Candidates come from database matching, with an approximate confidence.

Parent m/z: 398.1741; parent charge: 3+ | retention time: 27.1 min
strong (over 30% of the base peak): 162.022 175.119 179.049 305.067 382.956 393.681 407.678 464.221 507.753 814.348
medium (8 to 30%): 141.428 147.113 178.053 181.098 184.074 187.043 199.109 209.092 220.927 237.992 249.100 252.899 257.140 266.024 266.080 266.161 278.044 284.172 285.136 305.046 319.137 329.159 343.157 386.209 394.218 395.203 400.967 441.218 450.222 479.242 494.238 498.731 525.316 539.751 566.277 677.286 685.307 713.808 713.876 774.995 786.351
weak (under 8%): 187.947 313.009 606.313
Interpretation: HFRDEELSC[Carbamidomethyl]
Certainty: 99%
Runners-up: n/a
Mods: carbamidomethylation on C9
Theoretical neutral mass: 1191.4979 Da
Precursor mass error: +2.2 ppm
Measured neutral mass: 1191.500 Da
Peptide ends: one end was not made by the enzyme
Order taken from the database: H1-F2, R3-E5
Labelled peaks: {"y1": 179.049, "a2": 257.140, "y2": 266.080, "b2": 285.136, "b5++": 343.157, "b6++": 407.678, "b7++": 464.221, "b8-H2O++": 498.731, "b5": 685.307, "a6": 786.351, "b6": 814.348}

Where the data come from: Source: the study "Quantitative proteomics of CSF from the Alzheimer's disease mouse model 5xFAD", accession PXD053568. The sample comes from Mus musculus. The study tests how amyloid pathology in the 5xFAD Alzheimer's disease mouse model changes the cerebrospinal fluid proteome, using an improved CSF collection method. CSF from 7-month-old 5xFAD mice and wild-type littermates (n = 5 each) was analysed by label-free LC-MS/MS with both data-dependent and data-independent acquisition. Experimental condition: material: cerebrospinal fluid. Digestion was done with trypsin. Acquisition: HCD on Q Exactive HF.